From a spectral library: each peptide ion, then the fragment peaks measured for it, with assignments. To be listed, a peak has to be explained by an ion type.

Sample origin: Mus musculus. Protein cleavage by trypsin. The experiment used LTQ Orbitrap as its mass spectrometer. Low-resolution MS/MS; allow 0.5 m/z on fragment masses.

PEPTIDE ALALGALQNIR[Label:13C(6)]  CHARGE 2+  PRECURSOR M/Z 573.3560
mz:256.21 intensity:22 id:b3
mz:294.28 intensity:5 id:y2
mz:341.34 intensity:10 id:a4
mz:369.36 intensity:7 id:b4
mz:408.33 intensity:33 id:y3
mz:426.45 intensity:6 id:b5
mz:445.75 intensity:21 id:y8++
mz:481.38 intensity:38 id:y9++
mz:497.42 intensity:36 id:b6
mz:498.26 intensity:5 id:b6 M+1
mz:536.32 intensity:62 id:y4
mz:537.41 intensity:6 id:y4 M+1
mz:564.61 intensity:55 id:prec-H2O++
mz:592.44 intensity:6 id:b7-H2O
mz:610.43 intensity:39 id:b7
mz:649.61 intensity:43 id:y5
mz:720.58 intensity:36 id:y6
mz:738.50 intensity:22 id:b8
mz:760.50 intensity:11 id:y7-NH3
mz:777.42 intensity:100 id:y7
mz:852.75 intensity:10 id:b9
mz:890.47 intensity:21 id:y8
mz:965.52 intensity:31 id:b10
Estimated probability: 99%

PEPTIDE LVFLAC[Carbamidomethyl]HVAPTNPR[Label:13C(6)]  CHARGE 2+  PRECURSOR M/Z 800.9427
mz:590.34 intensity:100 id:y5
mz:621.32 intensity:24 id:y11++
mz:661.32 intensity:81 id:y6
mz:694.84 intensity:37 id:y12++
mz:760.46 intensity:38 id:y7
mz:841.26 intensity:34 id:b7
mz:940.29 intensity:79 id:b8
mz:1011.29 intensity:86 id:b9
mz:1057.12 intensity:31 id:y9
mz:1128.35 intensity:23 id:y10
Estimated probability: 99%

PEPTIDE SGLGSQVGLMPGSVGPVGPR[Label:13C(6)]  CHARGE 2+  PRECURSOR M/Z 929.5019
mz:335.22 intensity:6 id:y3
mz:531.45 intensity:9 id:y5
mz:588.28 intensity:27 id:y6
mz:629.21 intensity:6 id:b7
mz:686.49 intensity:6 id:b8
mz:799.47 intensity:9 id:b9
mz:831.52 intensity:10 id:y9
mz:857.56 intensity:100 id:y18++
mz:912.51 intensity:91 id:b10-H2O
mz:1059.53 intensity:50 id:y11
mz:1171.46 intensity:9 id:b13
mz:1172.43 intensity:8 id:b13 M+1
mz:1229.72 intensity:51 id:y13
mz:1270.62 intensity:18 id:b14
mz:1327.64 intensity:7 id:b15
mz:1328.70 intensity:11 id:y14
Estimated probability: 99%